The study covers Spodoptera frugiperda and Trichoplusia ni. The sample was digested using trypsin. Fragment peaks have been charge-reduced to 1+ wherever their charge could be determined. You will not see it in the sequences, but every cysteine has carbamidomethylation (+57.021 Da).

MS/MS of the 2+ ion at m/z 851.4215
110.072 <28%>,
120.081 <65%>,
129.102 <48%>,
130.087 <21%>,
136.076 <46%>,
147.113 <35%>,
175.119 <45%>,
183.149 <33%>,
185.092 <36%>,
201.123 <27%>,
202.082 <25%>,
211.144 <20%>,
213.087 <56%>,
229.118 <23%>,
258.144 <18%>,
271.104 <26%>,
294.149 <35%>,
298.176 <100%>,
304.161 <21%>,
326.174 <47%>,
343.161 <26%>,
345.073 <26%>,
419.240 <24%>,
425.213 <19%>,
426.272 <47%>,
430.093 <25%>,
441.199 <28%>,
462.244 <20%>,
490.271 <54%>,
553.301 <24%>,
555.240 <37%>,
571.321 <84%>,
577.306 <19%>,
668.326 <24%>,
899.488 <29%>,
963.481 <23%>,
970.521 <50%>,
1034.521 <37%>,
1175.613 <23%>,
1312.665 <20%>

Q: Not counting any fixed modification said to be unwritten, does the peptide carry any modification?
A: Yes. Reportable: oxidation on M15.

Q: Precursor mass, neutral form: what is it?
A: 1700.828 Da, i.e. (m/z − 1.00728) × 2.

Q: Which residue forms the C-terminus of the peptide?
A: K, that is, lysine.

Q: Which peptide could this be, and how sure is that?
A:
  DPIDNIAGELSSPVM[Oxidation]K (firm)

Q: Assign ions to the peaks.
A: 298.176 [a3] | 213.087 [b2] | 490.271 [y4] | 970.521 [y10-CH4SO] | 129.102 [y1-H2O] | 426.272 [y4-CH4SO] | 326.174 [b3] | 1034.521 [y10] | 555.240 [b5] | 185.092 [a2] | 294.149 [y2] | 147.113 [y1] | 899.488 [y9-CH4SO] | 441.199 [b4] | 343.161 [internal IDN] | 553.301 [internal PIDNI] | 668.326 [b6] | 963.481 [y9] | 130.087 [y1-NH3] | 577.306 [y5]

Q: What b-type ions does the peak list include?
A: b2, b3, b4, b5 and b6.

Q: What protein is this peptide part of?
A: Telomere-associated protein RIF1 (LOC118266703, A0A9R0D0H2, Spodoptera frugiperda), residues 2044 to 2059 (not unique: other genes encoding it, 1).

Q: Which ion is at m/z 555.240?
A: m/z 555.240 is due to b5, that is, the first 5 residues (DPIDN), charge 1+.

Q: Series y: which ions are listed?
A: y1, y2, y4, y5, y9 and y10.